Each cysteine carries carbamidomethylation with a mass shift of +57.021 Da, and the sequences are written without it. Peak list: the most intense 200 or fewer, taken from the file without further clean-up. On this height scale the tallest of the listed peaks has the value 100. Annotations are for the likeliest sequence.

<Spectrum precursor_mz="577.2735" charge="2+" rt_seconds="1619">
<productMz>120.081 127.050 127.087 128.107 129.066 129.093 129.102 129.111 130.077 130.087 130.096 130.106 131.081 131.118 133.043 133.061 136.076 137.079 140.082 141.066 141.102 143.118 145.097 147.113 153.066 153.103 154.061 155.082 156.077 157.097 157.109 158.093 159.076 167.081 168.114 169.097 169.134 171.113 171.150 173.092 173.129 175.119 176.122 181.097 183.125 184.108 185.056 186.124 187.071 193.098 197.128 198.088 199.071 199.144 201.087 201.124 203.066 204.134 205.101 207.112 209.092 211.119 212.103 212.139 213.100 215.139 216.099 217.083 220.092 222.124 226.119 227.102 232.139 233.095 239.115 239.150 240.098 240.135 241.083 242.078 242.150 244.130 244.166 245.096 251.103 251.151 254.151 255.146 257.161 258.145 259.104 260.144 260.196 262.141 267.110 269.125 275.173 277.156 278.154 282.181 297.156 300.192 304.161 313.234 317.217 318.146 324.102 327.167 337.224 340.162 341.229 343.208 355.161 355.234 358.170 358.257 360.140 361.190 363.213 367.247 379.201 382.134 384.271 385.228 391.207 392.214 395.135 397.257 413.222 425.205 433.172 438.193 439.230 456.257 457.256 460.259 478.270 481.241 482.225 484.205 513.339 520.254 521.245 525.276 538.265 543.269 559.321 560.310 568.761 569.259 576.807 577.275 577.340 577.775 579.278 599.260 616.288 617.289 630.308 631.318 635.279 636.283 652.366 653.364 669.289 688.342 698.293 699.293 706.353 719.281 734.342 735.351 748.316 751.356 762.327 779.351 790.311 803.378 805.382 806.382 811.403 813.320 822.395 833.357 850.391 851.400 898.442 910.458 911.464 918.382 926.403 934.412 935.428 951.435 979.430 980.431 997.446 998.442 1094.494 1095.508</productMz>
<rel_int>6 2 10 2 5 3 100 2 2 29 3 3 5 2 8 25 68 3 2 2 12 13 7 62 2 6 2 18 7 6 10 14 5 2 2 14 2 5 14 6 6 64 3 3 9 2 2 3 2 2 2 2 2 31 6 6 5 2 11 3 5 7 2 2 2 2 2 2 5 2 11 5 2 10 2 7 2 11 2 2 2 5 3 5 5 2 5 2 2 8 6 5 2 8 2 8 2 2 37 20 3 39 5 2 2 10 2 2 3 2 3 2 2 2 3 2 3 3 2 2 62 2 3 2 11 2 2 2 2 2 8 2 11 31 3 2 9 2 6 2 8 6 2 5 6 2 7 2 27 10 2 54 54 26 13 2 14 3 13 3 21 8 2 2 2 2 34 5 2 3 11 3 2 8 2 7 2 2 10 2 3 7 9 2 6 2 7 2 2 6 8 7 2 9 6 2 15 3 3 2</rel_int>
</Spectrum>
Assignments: 175.119 is y1+ +R, 304.161 is y2+ +E, 538.265 is y4+ +YA, 698.293 is y5+ +C, 813.320 is y6+ +D, 926.403 is y7+ +I, 997.446 is y8+ +A, 341.229 is b3+ +RAI, 456.257 is b4+ +D, 616.288 is b5+ +C, 779.351 is b6+ +Y, 850.391 is b7+ +A, 979.430 is b8+ +E, 157.109 is y1-H2O+, 158.093 is y1-NH3+, 358.170 is y3-NH3+, 520.254 is y4-H2O+, 211.119 is b2-NH3+, 439.230 is b4-NH3+, 599.260 is b5-NH3+, 762.327 is b6-NH3+, 833.357 is b7-NH3+, 313.234 is a3+, 751.356 is a6+, 822.395 is a7+, 951.435 is a8+, 568.761 is precursor-NH3++, 577.275 is precursor++, 133.043 is imm C(cam), 136.076 is imm Y, 137.079 is imm Y isotope, 176.122 is y1+ isotope, 457.256 is b4+ isotope, 569.259 is precursor-NH3++ isotope, 577.775 is precursor++ isotope, 617.289 is b5+ isotope, 699.293 is y5+ isotope, 851.400 is b7+ isotope, 980.431 is b8+ isotope, 998.442 is y8+ isotope
Proposed peptide: RAIDCYAER
Certainty: secure
Mods: only the fixed ones; Elemental formula: C47H76N16O16S; Monoisotopic mass: 1152.5346 Da; Error: -1.9 ppm; Explained intensity: 31%; Taxon: Treponema denticola; Order not fixed by the main ion series: none

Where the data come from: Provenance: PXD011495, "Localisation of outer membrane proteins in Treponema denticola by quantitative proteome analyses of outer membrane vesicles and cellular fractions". Biological source: Treponema denticola ATCC 35405. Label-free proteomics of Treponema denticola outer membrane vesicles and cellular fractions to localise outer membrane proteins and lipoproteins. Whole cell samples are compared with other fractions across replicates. Sample conditions: strain: ATCC 35405. Protease for the digest: trypsin. Setup: Q Exactive, HCD.